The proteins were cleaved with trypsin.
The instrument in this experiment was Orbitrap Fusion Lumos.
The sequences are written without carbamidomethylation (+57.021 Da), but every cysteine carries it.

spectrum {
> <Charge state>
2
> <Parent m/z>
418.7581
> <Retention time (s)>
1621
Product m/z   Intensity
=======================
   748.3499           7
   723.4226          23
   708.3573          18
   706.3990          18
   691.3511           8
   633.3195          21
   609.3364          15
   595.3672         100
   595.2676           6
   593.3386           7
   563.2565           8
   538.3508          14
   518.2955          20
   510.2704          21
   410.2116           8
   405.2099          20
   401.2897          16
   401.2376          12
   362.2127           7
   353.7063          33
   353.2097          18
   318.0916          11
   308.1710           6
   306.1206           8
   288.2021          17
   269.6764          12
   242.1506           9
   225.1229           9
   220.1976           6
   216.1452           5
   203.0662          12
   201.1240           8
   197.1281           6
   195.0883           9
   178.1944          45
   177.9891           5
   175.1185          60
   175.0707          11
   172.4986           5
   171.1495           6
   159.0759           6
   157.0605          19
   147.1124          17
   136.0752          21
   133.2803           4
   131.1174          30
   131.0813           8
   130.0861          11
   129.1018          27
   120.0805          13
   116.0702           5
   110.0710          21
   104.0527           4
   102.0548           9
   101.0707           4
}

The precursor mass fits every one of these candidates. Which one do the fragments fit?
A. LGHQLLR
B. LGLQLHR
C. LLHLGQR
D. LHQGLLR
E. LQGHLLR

Answer: E (LQGHLLR). How many b and y ions match? 6 for A, 3 for B, 3 for C, 5 for D and 9 for E.

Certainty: 0.99
Annotation: 101.0707 = Imm-Q | 110.0710 = Imm-H | 175.1185 = y1 | 225.1229 = b2-NH3 | 242.1506 = b2 | 269.6764 = y4++ | 288.2021 = y2 | 308.1710 = GHL internal | 353.7063 = y6-NH3++ | 362.2127 = y6++ | 401.2897 = y3 | 538.3508 = y4 | 595.3672 = y5 | 706.3990 = y6-NH3 | 723.4226 = y6